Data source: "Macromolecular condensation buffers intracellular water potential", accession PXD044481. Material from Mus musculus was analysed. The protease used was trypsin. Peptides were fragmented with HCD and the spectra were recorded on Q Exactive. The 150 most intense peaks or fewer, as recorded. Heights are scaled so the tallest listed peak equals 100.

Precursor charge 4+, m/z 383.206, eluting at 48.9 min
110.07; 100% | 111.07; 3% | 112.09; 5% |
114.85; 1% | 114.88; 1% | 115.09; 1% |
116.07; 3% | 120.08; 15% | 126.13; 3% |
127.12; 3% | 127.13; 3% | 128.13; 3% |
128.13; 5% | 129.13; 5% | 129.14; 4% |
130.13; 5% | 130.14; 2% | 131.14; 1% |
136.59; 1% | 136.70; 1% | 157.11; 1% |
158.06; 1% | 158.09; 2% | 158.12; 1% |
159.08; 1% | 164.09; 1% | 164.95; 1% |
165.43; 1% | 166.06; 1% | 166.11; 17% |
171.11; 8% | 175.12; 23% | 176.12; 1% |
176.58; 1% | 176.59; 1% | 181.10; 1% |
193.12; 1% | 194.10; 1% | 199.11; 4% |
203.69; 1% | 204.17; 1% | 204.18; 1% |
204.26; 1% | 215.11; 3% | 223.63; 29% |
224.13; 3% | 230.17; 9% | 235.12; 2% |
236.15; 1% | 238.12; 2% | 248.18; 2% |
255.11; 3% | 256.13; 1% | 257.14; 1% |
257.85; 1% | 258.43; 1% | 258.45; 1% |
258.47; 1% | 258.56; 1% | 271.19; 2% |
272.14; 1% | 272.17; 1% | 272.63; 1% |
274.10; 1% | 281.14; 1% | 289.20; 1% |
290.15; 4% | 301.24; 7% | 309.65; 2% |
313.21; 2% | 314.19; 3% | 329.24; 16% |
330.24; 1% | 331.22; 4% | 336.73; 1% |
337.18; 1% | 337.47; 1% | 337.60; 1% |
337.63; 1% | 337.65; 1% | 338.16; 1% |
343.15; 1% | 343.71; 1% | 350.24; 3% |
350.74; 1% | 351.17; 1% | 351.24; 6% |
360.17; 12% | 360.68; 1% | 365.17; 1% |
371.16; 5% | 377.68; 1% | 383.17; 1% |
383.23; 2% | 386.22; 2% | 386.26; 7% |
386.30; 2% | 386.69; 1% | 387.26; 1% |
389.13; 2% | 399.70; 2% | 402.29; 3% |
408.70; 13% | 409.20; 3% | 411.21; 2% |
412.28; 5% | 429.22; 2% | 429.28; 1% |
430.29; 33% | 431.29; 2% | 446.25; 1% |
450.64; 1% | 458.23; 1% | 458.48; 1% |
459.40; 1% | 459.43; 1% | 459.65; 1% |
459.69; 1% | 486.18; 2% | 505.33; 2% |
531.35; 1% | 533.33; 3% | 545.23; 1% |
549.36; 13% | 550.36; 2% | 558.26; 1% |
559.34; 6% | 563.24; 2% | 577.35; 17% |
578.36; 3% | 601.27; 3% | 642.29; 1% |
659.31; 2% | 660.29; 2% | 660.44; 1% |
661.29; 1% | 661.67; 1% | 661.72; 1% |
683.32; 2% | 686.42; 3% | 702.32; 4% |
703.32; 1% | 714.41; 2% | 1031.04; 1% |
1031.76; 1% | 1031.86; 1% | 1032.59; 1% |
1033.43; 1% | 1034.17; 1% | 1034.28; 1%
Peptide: (+229.16)-VTFHPTGDDRR - 99%
PTMs: a TMT 6/10/11-plex tag on the N-terminus | Molecular formula: C63[13C]4H105N20[15N]O20 | Calculated mass: 1528.7949 Da | Matched intensity: 79% | Bond coverage: 10 of 10 | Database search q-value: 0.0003 | From protein: Collagen alpha-1(XII) chain (Col12a1, Q60847) | Position in protein: 1119-1129 | Neutral mass: 1528.795 Da
Interpreted peaks: 110.07 = imm. H; 111.07 = imm. H isotope; 112.09 = imm. R-NH3; 120.08 = imm. F; 126.13 = reporter; 127.12 = reporter; 127.13 = reporter; 128.13 = reporter; 128.13 = reporter; 129.13 = reporter; 129.14 = reporter; 130.13 = reporter; 130.14 = reporter; 131.14 = reporter; 157.11 = y1-H2O; 158.09 = y1-NH3; 159.08 = int TG; 166.11 = y2 2+; 171.11 = int PT-CO; 175.12 = y1; 176.12 = y1 isotope; 181.10 = int PT-H2O; 199.11 = int PT; 215.11 = y3-NH3 2+; 223.63 = y3 2+; 224.13 = y3 2+ isotope; 230.17 = intact tag; 235.12 = int HP; 238.12 = int PTG-H2O; 256.13 = int PTG; 272.14 = y4-H2O 2+; 272.63 = y4-NH3 2+; 274.10 = int TGD; 281.14 = y4 2+; 301.24 = a1; 309.65 = y5 2+; 313.21 = y2-H2O; 314.19 = y2-NH3; 329.24 = b1; 330.24 = b1 isotope; 331.22 = y2; 351.17 = y6-H2O 2+; 360.17 = y6 2+; 360.68 = y6 2+ isotope; 371.16 = int PTGD; 389.13 = int TGDD; 399.70 = y7-H2O 2+; 402.29 = a2; 408.70 = y7 2+; 409.20 = y7 2+ isotope; 412.28 = b2-H2O; 429.22 = y3-NH3; 430.29 = b2; 431.29 = b2 isotope; 446.25 = y3; 486.18 = int PTGDD; 549.36 = a3; 550.36 = a3 isotope; 559.34 = b3-H2O; 577.35 = b3; 578.36 = b3 isotope; 601.27 = y5-NH3; 642.29 = int PTGDDR; 686.42 = a4; 702.32 = y6-NH3; 703.32 = y6-NH3 isotope; 714.41 = b4